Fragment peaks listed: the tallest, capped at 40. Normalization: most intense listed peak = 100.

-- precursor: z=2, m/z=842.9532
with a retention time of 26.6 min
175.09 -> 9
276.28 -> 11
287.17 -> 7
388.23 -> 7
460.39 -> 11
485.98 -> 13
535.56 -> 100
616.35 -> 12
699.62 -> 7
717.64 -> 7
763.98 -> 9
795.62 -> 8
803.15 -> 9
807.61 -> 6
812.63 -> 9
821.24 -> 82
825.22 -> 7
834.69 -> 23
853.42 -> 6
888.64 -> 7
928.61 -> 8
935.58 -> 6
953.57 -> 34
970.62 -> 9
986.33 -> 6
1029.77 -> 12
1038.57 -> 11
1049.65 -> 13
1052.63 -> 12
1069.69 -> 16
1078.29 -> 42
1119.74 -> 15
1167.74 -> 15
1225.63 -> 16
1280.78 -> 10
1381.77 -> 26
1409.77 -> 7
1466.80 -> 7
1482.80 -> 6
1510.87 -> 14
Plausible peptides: {"(+57.02)-TQTLDVPRQEAITR": 0.65, "(+57.02)-TQTIDVPRQEAITR": 0.05}
The I/L forms fit the peaks equally well.
Precursor neutral mass: 1683.892 Da
Annotation (best match): 175.09 y1; 276.28 y2; 460.39 y4; 717.64 y6; 970.62 y8; 485.98 y8(2+); 1069.69 y9; 535.56 y9(2+); 763.98 y13(2+); 287.17 b2; 388.23 b3; 616.35 b5; 812.63 b7; 1225.63 b10; 1409.77 b12; 1510.87 b13; 953.57 y8-17; 1052.63 y9-17; 1167.74 y10-17; 1280.78 y11-17; 795.62 b7-17; 1482.80 a13; 1381.77 y12-17 or a12

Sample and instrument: Proteins were subjected to digestion with trypsin. Mass spectrometer used: Orbitrap Fusion Lumos. Fragments were measured at unit resolution, so match them within 0.5 m/z.